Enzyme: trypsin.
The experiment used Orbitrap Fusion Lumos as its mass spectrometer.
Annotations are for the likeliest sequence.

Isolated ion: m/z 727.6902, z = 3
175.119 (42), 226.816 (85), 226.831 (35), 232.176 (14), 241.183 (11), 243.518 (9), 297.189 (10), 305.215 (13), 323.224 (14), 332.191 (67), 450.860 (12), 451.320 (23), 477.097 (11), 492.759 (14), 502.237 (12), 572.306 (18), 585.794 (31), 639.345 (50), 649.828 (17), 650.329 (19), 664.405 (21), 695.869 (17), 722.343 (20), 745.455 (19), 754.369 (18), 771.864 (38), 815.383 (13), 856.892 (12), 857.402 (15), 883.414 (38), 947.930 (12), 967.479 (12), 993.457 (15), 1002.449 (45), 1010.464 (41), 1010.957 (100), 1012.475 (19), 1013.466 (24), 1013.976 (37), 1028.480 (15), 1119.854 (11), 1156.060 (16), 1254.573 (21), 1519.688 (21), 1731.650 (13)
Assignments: 175.119 (y1), 639.345 (y5), 754.369 (y6), 883.414 (y7), 1254.573 (y10), 332.191 (b3++), 492.759 (b6++), 585.794 (b7++), 649.828 (b8++), 771.864 (b10++), 815.383 (b11++), 993.457 (y8-H2O), 967.479 (b6-NH3), 856.892 (b12-H2O++), 857.402 (b12-NH3++), 305.215 (cleaved tag), 650.329 (b8++ isotope)
Best match: [TMTpro]-RSDTYGWQEDSTYIR (99%)
PTMs: a TMTpro tag on the N-terminus; Formula: C89[13C]7H142N24[15N]2O32; Precursor mass error: +1.3 ppm; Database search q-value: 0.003; Precursor neutral mass: 2180.049 Da; Cleavage: one end was not made by the enzyme